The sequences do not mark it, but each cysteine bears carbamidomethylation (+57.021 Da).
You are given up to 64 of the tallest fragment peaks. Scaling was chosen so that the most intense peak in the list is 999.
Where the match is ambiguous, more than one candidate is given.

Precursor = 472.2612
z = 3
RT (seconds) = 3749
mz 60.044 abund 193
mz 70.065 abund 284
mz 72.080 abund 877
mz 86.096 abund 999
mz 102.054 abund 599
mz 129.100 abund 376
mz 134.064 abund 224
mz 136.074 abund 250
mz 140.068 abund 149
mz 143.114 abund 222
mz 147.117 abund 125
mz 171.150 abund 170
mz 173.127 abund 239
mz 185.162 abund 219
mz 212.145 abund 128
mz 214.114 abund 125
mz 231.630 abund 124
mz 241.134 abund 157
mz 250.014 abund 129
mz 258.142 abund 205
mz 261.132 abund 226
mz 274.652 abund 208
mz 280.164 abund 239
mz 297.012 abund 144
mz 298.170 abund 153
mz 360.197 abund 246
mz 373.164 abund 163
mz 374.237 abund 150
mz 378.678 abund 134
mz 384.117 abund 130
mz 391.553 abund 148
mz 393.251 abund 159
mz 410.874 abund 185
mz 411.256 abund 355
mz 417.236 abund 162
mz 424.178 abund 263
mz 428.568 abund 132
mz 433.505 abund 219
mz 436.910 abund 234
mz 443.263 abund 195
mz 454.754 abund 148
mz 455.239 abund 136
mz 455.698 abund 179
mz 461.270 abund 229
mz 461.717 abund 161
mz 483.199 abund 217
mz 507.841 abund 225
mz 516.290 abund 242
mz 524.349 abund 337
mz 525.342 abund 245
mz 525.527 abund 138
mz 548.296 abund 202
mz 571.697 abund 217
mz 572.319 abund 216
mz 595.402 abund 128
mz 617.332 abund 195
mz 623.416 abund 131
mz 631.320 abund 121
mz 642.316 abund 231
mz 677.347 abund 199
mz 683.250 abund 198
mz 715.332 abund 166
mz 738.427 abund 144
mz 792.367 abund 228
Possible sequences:
#1 LPSILVDESSVQK (90%)
Explained intensity: 45% | Bond coverage: 8 of 12 | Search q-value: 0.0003 | Measured neutral mass: 1413.762 Da | Stretches of unproven order: L1-S3, V11-K13
Assigned peaks: 374.237 (y3 +VQK), 461.270 (y4 +S), 548.296 (y5 +S), 274.652 (y5²⁺), 677.347 (y6 +E), 792.367 (y7 +D), 298.170 (b3 +LPS), 411.256 (b4 +I), 524.349 (b5 +L), 623.416 (b6 +V), 738.427 (b7 +D), 129.100 (y1-H2O), 258.142 (y2-NH3), 443.263 (y4-H2O), 280.164 (b3-H2O), 393.251 (b4-H2O), 60.044 (imm(S)), 70.065 (imm(P)), 72.080 (imm(V)), 86.096 (imm(L/I)), 102.054 (imm(E))

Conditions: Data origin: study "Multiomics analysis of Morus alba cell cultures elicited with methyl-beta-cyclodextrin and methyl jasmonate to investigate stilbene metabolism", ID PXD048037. Material from Morus alba was analysed. Protease used: trypsin. Note that the data were acquired on 6550 iFunnel Q-TOF LC/MS with CID fragmentation.